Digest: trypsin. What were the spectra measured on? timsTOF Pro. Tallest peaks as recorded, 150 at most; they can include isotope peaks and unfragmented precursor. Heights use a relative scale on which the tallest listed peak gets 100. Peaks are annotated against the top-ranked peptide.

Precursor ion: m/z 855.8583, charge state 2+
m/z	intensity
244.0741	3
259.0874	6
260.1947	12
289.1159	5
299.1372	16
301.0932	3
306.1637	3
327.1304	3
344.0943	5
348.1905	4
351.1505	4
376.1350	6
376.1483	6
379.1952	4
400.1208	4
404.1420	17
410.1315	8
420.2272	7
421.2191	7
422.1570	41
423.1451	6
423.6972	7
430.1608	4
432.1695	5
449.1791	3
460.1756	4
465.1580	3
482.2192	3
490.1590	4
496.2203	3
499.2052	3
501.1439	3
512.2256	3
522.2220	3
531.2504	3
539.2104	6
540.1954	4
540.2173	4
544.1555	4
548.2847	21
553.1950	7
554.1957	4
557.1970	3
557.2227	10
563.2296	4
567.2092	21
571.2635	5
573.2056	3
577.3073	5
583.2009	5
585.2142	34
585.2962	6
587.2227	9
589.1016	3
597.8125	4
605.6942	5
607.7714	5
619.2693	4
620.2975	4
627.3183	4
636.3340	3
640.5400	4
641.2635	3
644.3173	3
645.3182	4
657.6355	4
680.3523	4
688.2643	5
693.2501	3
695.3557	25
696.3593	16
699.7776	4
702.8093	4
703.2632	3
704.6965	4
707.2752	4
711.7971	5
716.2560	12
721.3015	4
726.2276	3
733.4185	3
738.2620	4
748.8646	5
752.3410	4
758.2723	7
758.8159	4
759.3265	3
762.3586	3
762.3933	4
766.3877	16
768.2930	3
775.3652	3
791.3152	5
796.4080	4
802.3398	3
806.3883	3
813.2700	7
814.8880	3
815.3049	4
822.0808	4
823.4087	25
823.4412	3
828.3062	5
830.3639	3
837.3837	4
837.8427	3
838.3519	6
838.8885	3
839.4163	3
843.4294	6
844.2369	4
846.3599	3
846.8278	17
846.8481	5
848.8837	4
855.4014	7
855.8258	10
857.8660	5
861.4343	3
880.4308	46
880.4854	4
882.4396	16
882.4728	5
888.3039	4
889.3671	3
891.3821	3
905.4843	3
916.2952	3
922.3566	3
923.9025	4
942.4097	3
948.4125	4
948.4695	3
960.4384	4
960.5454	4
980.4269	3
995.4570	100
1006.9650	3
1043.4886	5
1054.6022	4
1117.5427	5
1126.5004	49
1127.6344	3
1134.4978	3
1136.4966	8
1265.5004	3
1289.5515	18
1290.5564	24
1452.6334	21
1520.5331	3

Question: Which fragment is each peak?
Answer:
  260.1947 y2 +LK
  420.2272 y3 +C(+57.02)
  548.2847 y4 +Q
  695.3557 y5 +F
  766.3877 y6 +A
  823.4087 y7 +G
  880.4308 y8 +G
  995.4570 y9 +D
  1126.5004 y10 +M
  1289.5515 y11 +Y
  1452.6334 y12 +Y
  259.0874 b2 +EE
  422.1570 b3 +Y
  585.2142 b4 +Y
  716.2560 b5 +M
  888.3039 b7 +DG
  531.2504 y4-NH3
  806.3883 y7-NH3
  404.1420 b3-H2O
  567.2092 b4-H2O
  813.2700 b6-H2O
  557.2227 a4
  688.2643 a5
  846.8481 parent-H2O^2
  299.1372 internal-YY-CO
  327.1304 internal-YY
  696.3593 y5+i
  1290.5564 y11+i

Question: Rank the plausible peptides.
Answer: EEYYMDGGAFQC(+57.02)LK
Assignment confidence: 0.99
Lower-ranked matches: -

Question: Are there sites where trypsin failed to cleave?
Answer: Missed cleavages: none.